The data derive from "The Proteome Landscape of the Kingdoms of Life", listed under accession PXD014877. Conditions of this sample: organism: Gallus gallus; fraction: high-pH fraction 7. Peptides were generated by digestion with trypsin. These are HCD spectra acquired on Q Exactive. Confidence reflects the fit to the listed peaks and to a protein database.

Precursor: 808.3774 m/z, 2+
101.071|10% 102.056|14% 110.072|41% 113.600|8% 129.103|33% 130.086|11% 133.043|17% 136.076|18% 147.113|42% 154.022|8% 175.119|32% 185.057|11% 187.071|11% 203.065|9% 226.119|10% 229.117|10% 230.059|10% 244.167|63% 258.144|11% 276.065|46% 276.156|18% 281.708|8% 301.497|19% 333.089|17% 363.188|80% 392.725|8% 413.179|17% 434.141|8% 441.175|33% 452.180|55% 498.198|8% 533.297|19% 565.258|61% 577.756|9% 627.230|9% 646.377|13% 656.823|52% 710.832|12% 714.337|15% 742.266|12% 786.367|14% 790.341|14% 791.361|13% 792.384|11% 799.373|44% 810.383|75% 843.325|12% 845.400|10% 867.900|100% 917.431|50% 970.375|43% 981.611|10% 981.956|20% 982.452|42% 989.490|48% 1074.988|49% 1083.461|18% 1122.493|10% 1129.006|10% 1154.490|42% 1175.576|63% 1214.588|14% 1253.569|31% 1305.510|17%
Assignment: TSDHGEDEVIAVSEK
Confidence in the match: confident, 99%
PTMs: none
Precursor error: +1.8 ppm
Protein's organism: Gallus gallus
Residues whose order the peaks leave open: T1-S2, E8-V9
Ions assigned: immonium E at 102.06 | immonium H at 110.07 | y1-H2O at 129.10 | y1-NH3 at 130.09 | y1 at 147.11 | y2-H2O at 258.14 | y2 at 276.16 | y3 at 363.19 | a4 at 413.18 | b4 at 441.18 | b5 at 498.20 | y5 at 533.30 | b11^2+ at 577.76 | b6 at 627.23 | y6 at 646.38 | y12^2+ at 656.82 | y13^2+ at 714.34 | b7 at 742.27 | precursor-H2O^2+ at 799.37 | b9 at 970.38 | b10 at 1083.46 | b11 at 1154.49 | y11 at 1175.58 | b12 at 1253.57